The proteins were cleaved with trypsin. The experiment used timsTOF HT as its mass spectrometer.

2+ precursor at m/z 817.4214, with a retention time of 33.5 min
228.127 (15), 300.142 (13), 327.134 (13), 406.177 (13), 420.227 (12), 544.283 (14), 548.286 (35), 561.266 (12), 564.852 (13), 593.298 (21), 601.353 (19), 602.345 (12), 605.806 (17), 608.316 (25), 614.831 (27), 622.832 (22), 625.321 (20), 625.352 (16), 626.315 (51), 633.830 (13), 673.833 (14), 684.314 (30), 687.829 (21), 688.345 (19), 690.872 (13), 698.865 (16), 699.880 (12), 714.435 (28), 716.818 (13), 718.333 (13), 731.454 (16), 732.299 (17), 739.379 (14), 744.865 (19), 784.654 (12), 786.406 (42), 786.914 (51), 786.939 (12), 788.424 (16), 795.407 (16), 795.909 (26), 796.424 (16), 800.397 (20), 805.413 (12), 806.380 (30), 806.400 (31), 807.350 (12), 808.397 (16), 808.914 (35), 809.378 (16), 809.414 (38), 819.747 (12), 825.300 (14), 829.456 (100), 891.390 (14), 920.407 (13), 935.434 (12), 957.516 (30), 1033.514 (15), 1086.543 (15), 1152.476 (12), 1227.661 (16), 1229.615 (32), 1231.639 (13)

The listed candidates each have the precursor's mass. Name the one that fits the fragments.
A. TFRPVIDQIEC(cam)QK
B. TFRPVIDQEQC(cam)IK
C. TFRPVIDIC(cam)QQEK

Answer: B

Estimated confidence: near certain
Peak annotations: 420.227 = y3+ | 548.286 = y4+ | 601.353 = b5+ | 687.829 = b11++ | 714.435 = b6+ | 808.914 = p-NH3++ | 809.414 = p-NH3++ isotope | 829.456 = b7+ | 920.407 = y7+ | 957.516 = b8+ | 1033.514 = y8+ | 1086.543 = b9+ | 1229.615 = y10+